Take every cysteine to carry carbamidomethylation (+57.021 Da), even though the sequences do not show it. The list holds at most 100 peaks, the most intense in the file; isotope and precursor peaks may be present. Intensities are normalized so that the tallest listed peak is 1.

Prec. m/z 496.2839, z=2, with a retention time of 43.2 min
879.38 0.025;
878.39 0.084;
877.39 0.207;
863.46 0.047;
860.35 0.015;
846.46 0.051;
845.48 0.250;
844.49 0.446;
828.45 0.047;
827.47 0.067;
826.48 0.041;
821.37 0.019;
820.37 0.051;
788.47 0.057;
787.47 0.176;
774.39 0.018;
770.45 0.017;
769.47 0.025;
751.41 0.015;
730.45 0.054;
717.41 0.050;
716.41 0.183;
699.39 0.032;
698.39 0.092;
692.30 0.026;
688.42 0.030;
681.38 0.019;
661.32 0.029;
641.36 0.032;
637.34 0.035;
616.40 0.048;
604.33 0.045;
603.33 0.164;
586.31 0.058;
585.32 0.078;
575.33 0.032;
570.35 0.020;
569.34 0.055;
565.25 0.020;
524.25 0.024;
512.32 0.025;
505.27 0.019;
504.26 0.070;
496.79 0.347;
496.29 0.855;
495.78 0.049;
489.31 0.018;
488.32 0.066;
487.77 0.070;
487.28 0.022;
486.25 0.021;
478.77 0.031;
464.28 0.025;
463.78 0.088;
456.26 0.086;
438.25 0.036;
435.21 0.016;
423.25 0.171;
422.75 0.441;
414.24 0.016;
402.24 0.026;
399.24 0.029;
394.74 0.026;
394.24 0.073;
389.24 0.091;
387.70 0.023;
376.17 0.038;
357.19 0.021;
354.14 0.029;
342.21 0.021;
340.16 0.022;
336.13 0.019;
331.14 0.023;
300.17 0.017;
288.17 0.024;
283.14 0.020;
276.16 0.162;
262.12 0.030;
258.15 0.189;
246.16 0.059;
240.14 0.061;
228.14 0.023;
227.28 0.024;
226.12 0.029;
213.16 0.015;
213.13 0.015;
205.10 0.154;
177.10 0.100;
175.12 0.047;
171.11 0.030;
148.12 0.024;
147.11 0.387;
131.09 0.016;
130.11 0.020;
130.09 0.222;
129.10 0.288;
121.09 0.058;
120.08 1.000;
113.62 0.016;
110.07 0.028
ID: FGGNKVIEK (99%)
PTMs: none | Elemental formula: C45H74N12O13 | Precursor mass error: +3.4 ppm | Intensity explained: 70% | Cleavages seen: 8 of 8 | Protein match: Acetyl-CoA carboxylase 1 (ACACA, Q13085) | Residues: 112-120 | Taxon: Homo sapiens | Precursor neutral mass: 990.553 Da | Stretches of unproven order: none
Peaks accounted for: 120.08 is imm F | 121.09 is imm F isotope | 129.10 is y(1)-H2O | 130.09 is y(1)-NH3 | 130.11 is y(1)-H2O isotope | 131.09 is y(1)-NH3 isotope | 147.11 is y(1) | 148.12 is y(1) isotope | 177.10 is a(2) | 205.10 is b(2) | 213.16 is int(VI) | 258.15 is y(2)-H2O | 262.12 is b(3) | 276.16 is y(2) | 300.17 is int(GNK) | 342.21 is int(VIE) | 357.19 is int(GGNK) | 376.17 is b(4) | 389.24 is y(3) | 394.24 is y(7)++ | 394.74 is y(7)++ isotope | 399.24 is int(GNKV) | 414.24 is y(8)-NH3++ | 422.75 is y(8)++ | 423.25 is y(8)++ isotope | 487.28 is parent-H2O++ | 487.77 is parent-NH3++ | 496.29 is parent++ | 504.26 is b(5) | 505.27 is b(5) isotope | 575.33 is a(6) | 585.32 is b(6)-H2O | 603.33 is b(6) | 604.33 is b(6) isotope | 616.40 is y(5) | 688.42 is a(7) | 716.41 is b(7) | 717.41 is b(7) isotope | 730.45 is y(6) | 769.47 is y(7)-H2O | 770.45 is y(7)-NH3 | 787.47 is y(7) | 788.47 is y(7) isotope | 826.48 is y(8)-H2O | 827.47 is y(8)-NH3 | 844.49 is y(8)

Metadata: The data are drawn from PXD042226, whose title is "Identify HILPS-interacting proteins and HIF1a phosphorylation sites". Sample organism: Homo sapiens. Sample details: material: RNA pull-down eluate; treatment: bait: biotinylated sense HILPS RNA. Digestion enzyme: trypsin. Peptides were fragmented with HCD and the spectra were recorded on Q Exactive.